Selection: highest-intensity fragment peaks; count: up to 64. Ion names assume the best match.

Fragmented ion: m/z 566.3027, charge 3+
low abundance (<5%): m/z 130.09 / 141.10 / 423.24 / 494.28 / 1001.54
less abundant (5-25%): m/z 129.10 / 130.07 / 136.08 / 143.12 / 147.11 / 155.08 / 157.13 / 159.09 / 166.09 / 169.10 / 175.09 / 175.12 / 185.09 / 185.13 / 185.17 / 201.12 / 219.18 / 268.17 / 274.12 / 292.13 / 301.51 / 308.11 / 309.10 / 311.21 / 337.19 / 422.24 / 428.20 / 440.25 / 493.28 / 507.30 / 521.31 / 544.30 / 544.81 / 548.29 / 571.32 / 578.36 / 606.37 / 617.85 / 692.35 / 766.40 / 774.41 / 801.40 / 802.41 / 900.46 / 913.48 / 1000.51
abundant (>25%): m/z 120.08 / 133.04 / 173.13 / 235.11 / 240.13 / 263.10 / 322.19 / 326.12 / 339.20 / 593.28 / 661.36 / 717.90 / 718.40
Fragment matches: 175.12 = y1 | 322.19 = y2 | 548.29 = y4 | 544.30 = y10^2 | 617.85 = y11^2 | 661.36 = y12^2 | 717.90 = y13^2 | 263.10 = b2 | 801.40 = y7-NH3 | 900.46 = y8-NH3 | 235.11 = a2 | 120.08 = imm(F)
Proposed peptide: DFISFGLVGGRPEFR
P(correct): 0.99
Modified residues: none
Elemental formula: C79H117N21O21
Mass error: +7.6 ppm
Share of listed intensity explained: 37%
Protein match: Basement membrane-specific heparan sulfate proteoglycan core protein (HSPG2, P98160)
Protein positions: 3722-3736
Taxon: Homo sapiens
Measured neutral mass: 1695.886 Da
Order not fixed by the main ion series: D1-F2, G6-R11, P12-E13

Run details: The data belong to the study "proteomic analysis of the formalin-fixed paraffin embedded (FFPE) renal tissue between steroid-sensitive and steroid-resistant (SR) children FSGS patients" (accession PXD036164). The analysed material came from Homo sapiens. Pediatric focal segmental glomerulosclerosis patients were compared by steroid response to find proteins and pathways linked to steroid resistance. Formalin-fixed paraffin-embedded renal biopsies from steroid-sensitive and steroid-resistant patients were profiled by label-free LC-MS/MS proteomics. The sample: material: kidney biopsy, formalin-fixed paraffin-embedded; clinical group: focal segmental glomerulosclerosis (children). The enzyme used for digestion was trypsin. Spectra were acquired by HCD fragmentation; the instrument was Q Exactive HF.